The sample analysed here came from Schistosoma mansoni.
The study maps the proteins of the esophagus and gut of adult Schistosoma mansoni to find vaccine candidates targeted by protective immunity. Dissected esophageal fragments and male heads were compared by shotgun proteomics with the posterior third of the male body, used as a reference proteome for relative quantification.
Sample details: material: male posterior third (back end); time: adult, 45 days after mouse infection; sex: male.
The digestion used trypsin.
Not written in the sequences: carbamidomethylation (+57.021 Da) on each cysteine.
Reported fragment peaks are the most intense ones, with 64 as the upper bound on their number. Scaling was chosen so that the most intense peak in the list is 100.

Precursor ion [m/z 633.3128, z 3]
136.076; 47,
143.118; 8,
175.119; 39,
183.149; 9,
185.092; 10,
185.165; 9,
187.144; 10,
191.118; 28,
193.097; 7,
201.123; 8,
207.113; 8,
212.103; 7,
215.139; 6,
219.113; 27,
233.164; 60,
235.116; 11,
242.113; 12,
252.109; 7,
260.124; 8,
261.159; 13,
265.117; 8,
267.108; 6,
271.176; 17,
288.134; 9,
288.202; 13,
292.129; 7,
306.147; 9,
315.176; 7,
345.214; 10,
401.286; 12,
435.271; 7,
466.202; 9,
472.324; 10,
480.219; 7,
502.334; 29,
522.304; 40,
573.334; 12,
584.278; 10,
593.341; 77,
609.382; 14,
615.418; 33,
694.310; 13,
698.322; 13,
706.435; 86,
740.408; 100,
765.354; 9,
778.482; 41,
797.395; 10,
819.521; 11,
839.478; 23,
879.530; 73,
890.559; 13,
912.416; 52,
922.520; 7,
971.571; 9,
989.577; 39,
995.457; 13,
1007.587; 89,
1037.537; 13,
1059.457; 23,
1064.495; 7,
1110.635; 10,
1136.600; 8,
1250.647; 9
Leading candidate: FAVEHNVDM[Oxidation]VFASFIR
Estimated confidence: confident, 99%
Modified residues: oxidation on M9
Calculated mass: 1896.9193 Da
Backbone bonds with an ion: 12 of 15
Protein match: Pyruvate kinase (A0A3Q0KH21)
Taxon: Schistosoma mansoni
Residues the ladder does not order: F1-A2, V3-H5
Fragment ions: 175.12 -> y1; 191.12 -> a2; 219.11 -> b2; 271.18 -> y2-NH3; 288.13 -> internal FAS-H2O; 288.20 -> y2; 306.15 -> internal FAS; 435.27 -> y3; 466.20 -> internal HNVD; 480.22 -> internal VEHN; 522.30 -> y4; 584.28 -> b5; 593.34 -> y5; 698.32 -> b6; 740.41 -> y6; 797.40 -> b7; 839.48 -> y7; 912.42 -> b8; 922.52 -> y8-CH4SO; 995.46 -> b9-CH4SO; 1037.54 -> y9-CH4SO; 1059.46 -> b9; 1250.65 -> y11-CH4SO
Likely also present: TTGIVLDSGDGVTHTVPIYEGYALPHAILR [z=5] - 260.12 -> b3; 401.29 -> y3; 472.32 -> y4; 609.38 -> y5; 706.44 -> y6; 819.52 -> y7; 890.56 -> y8; 1110.64 -> y10